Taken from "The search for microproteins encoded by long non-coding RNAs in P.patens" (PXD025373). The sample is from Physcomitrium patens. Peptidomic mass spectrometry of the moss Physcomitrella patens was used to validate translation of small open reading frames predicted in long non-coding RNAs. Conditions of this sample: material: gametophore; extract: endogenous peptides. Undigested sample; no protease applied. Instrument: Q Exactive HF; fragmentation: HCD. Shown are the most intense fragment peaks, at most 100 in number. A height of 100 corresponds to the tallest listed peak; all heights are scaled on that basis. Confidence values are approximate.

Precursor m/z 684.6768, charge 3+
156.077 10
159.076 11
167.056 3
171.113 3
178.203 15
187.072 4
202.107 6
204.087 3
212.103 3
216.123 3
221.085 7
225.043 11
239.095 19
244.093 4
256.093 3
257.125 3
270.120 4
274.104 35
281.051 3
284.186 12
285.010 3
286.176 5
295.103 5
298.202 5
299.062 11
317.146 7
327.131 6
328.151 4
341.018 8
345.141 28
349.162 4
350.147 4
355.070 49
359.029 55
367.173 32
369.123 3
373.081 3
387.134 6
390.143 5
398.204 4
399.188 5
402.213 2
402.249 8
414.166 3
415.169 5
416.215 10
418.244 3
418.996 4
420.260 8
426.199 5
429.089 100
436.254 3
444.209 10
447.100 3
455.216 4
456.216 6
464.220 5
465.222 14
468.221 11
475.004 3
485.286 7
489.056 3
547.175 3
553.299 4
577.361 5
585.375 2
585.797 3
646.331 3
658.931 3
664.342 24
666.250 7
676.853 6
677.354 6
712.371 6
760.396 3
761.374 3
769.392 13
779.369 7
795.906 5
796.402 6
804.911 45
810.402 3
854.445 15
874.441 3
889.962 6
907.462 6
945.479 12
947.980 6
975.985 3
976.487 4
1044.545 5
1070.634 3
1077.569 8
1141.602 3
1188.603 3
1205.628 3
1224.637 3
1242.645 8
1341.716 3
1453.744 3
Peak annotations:
156.077 y1 +H
270.120 y2 +N
367.173 y3 +P
468.221 y4 +T
664.342 y6 +PV
779.369 y7 +D
907.462 y8 +K
1077.569 y10 +GL
1205.628 y11 +Q
676.853 y12^2 +F
712.371 y13^2 +A
769.392 y14^2 +N
804.911 y15^2 +A
854.445 y16^2 +V
889.962 y17^2 +A
975.985 y19^2 +GD
159.076 b2 +TG
274.104 b3 +D
345.141 b4 +A
444.209 b5 +V
349.162 y3-18
350.147 y3-17
646.331 y6-18
1188.603 y11-17
795.906 y15-18^2
796.402 y15-17^2
256.093 b3-18
327.131 b4-18
426.199 b5-18
317.146 a4
416.215 a5
244.093 internal-GDA
257.125 internal-ANA
677.354 y12^2 isotope
976.487 y19^2 isotope
Putative peptide: TGDAVANAFQGLKDPVTPNH (firm, 99%)
Modifications: none; Chemical formula: C89H138N26O30; Theoretical neutral mass: 2051.0072 Da; Precursor mass error: +0.7 ppm; Cleavages seen: 17 of 19; From protein: Uncharacterized protein (LOC112289949, A9SU24); Location: 189-208; Measured neutral mass: 2051.009 Da